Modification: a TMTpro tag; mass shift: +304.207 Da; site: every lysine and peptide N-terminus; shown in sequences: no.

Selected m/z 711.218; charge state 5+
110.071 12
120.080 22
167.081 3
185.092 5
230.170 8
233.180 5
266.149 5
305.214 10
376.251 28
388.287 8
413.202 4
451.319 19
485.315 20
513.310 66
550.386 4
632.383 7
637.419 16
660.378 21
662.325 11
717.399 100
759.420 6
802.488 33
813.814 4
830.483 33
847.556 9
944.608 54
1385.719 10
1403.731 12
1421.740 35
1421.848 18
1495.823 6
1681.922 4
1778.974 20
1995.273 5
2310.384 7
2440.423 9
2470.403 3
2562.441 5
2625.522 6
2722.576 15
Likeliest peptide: AHFGLPSVEAEDKEGKPPISVK
Probability correct: 0.99
Molecular formula: C137[13C]28H267N31[15N]8O45
Theoretical neutral mass: 3551.0505 Da
Share of listed intensity explained: 75%
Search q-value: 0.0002
From protein: AP-1 complex subunit mu-1 (Ap1m1, P35585)
Organism: Mus musculus
Fragment assignments: b4+ (717.399); b2+ (513.310); y6+ (944.608); a5+ (802.488); b5+ (830.483); b1+ (376.251); Imm-F (120.080); b3+ (660.378); a2+ (485.315); y1+ (451.319); y3+ (637.419); y17+ (2722.576); Imm-H (110.071); intact tag (305.214); y5+ (847.556); a3+ (632.383); y13+ (2310.384); y16+ (2625.522); y10+ (1995.273); PS internal (185.092); y2+ (550.386); PSVE internal (413.202); y14+++ (813.814); PS-H2O internal (167.081)

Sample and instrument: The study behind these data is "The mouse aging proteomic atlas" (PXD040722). The biological source of the sample is Mus musculus. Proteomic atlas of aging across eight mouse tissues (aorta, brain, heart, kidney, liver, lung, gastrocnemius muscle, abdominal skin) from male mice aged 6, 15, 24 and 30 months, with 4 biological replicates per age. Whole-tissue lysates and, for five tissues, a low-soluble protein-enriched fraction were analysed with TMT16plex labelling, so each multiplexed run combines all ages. Conditions of this sample: strain: C57BL/6J; genotype: wild type; mixed in run: ages 6, 15, 24 and 30 months. Digest: trypsin. MS/MS acquired on Orbitrap Fusion Lumos.